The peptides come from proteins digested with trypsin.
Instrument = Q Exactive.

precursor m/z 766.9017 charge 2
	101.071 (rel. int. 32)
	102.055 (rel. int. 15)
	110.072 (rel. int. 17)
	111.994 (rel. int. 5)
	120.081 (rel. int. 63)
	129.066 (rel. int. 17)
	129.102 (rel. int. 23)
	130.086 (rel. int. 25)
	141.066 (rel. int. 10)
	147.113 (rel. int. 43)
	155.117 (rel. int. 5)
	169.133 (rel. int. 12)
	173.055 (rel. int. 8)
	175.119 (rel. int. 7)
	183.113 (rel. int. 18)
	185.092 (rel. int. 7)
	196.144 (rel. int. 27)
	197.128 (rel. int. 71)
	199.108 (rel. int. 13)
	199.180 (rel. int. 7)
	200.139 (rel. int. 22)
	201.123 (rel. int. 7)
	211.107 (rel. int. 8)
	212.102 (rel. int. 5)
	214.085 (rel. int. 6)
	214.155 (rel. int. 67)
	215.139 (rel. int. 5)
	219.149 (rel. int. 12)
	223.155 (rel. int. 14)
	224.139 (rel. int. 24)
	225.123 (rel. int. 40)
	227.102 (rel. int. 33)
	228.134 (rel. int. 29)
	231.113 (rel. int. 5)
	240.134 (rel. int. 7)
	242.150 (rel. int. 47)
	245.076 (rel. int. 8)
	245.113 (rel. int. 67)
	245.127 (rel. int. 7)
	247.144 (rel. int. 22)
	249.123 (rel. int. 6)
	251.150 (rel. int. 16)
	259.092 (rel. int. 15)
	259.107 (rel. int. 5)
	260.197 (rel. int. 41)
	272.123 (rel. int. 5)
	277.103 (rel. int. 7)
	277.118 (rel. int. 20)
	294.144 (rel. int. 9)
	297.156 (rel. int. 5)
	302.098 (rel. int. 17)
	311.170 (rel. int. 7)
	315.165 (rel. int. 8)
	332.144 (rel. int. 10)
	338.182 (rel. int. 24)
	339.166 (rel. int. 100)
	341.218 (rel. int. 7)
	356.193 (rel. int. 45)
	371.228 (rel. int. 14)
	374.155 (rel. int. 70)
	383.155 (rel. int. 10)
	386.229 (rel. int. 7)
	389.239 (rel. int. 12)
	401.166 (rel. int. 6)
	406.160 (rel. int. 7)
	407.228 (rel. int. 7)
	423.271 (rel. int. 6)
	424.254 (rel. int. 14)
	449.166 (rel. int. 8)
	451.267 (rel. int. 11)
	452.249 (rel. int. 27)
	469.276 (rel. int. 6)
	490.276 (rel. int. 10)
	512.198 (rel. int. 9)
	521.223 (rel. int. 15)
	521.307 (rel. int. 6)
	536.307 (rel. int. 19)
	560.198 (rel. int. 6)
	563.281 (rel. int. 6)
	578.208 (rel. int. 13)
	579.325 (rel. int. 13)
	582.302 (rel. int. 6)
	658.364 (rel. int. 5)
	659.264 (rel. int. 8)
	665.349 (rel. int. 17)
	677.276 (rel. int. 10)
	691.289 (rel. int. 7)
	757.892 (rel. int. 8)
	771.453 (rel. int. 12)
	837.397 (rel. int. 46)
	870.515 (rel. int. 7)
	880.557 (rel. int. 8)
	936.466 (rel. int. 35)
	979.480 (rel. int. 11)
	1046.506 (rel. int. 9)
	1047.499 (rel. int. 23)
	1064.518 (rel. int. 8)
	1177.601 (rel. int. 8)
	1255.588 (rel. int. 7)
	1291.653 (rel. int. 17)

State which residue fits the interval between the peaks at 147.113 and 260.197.
That is a gap of 113.084, so it matches leucine or isoleucine (L/I) (residue mass 113.084).

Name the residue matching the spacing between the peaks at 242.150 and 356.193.
The residue mass of asparagine (N) is 114.043, which matches the gap of 114.043.

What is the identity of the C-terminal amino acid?
Lysine, K.

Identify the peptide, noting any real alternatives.
QLNLQVGDEFEIK, probability 99%

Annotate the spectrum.
a1 = 101.071, immonium E = 102.055, immonium F = 120.081, y1-H2O = 129.102, y1-NH3 = 130.086, y1 = 147.113, GD internal = 173.055, LN-CO internal = 200.139, a2 = 214.155, b2-H2O = 224.139, b2-NH3 = 225.123, LN internal = 228.134, b2 = 242.150, DE internal = 245.076, EF-CO internal = 249.123, EF-H2O internal = 259.107, y2 = 260.197, VGD internal = 272.123, EF internal = 277.118, GDE internal = 302.098, b3-H2O = 338.182, b3-NH3 = 339.166, LNL internal = 341.218, b3 = 356.193, y3-H2O = 371.228, y3 = 389.239, VGDE internal = 401.166, EFE internal = 406.160, GDEF internal = 449.166, b4-H2O = 451.267, b4-NH3 = 452.249, b4 = 469.276, y4 = 536.307, b5-H2O = 579.325, y5 = 665.349, p-H2O++ = 757.892, y7 = 837.397, y8 = 936.466, b9-H2O = 979.480, y9-H2O = 1046.506, y9-NH3 = 1047.499, y9 = 1064.518, y10 = 1177.601, b11-H2O = 1255.588, y11 = 1291.653

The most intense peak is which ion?
m/z 339.166 is due to b3-NH3, that is, the first 3 residues (QLN), charge 1+ after loss of ammonia.

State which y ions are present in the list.
y1, y2, y3, y4, y5, y7, y8, y9, y10 and y11.

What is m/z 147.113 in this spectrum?
Peak m/z 147.113 -> y1: the last residue (K), charge 1+.

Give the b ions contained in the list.
b2, b3 and b4.